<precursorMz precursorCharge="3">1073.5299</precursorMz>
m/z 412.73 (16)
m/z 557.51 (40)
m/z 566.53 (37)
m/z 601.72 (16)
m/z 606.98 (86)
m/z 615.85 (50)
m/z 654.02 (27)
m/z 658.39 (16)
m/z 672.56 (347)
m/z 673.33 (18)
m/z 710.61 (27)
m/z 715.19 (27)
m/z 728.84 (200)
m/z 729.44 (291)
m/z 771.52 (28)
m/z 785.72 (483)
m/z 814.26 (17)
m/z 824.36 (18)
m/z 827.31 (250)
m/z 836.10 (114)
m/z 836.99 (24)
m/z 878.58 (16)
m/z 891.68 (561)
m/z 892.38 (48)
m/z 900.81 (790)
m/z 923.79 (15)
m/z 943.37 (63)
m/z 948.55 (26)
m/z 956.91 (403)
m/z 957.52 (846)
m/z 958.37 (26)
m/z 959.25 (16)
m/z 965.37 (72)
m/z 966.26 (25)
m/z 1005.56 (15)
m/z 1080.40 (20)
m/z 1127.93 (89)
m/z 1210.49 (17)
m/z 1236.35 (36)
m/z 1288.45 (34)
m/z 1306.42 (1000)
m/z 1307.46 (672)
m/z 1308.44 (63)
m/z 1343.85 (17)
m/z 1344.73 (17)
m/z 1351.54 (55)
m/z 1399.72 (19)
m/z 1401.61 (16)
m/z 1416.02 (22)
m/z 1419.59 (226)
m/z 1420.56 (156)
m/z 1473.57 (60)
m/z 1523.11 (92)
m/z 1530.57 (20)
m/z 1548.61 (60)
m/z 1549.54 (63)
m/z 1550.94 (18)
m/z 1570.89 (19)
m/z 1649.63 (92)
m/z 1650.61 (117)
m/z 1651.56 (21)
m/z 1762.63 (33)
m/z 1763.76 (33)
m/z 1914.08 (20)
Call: [+229.1629]-EQSLHYGSVLLITELPEDGC[+57.0215]TEEDVR 0.99
Mods: a TMT 6/10/11-plex tag on the N-terminus and carbamidomethylation on C20; Elemental formula: C135[13C]4H221N34[15N]O50S; Calculated monoisotopic mass: 3217.5652 Da; Precursor error: +0.8 ppm; Explained intensity: 81%; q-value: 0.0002; Stretches of unproven order: E1-S8, P16-E17, G19-C20, T21-V25
What each peak is: y8 (965.37), y9 (1080.40), y11 (1306.42), y11++ (654.02), y12 (1419.59), y13 (1548.61), y14 (1649.63), y15 (1762.63), b8++ (566.53), b9++ (615.85), b10++ (672.56), b11++ (728.84), b12++ (785.72), b13++ (836.10), b14++ (900.81), b15++ (957.52), b18++ (1127.93), b20++ (1236.35), b25++ (1523.11), y11-H2O (1288.45), b9-H2O++ (606.98), b14-H2O++ (891.68), b13-H2O++ or b13-NH3++ (827.31), y8 M+1 (966.26), y11 M+1 (1307.46), y12 M+1 (1420.56), y13 M+1 (1549.54), y14 M+1 (1650.61), y15 M+1 (1763.76)

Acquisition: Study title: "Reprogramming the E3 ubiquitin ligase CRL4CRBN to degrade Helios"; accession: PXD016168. Taxonomy: Homo sapiens. The sample: run type: fraction series; strain: Jurkat; material: cells; health: T-cell acute lymphoblastic leukemia cell line; time: 4 hours; tmt channels: vehicle (DMSO) x3, ALV1 1 µM, ALV2 1 µM; fraction: 5. Proteins were proteolysed with trypsin. Spectra were recorded on Orbitrap Fusion Lumos using CID fragmentation. Fragment tolerance: 0.5 m/z.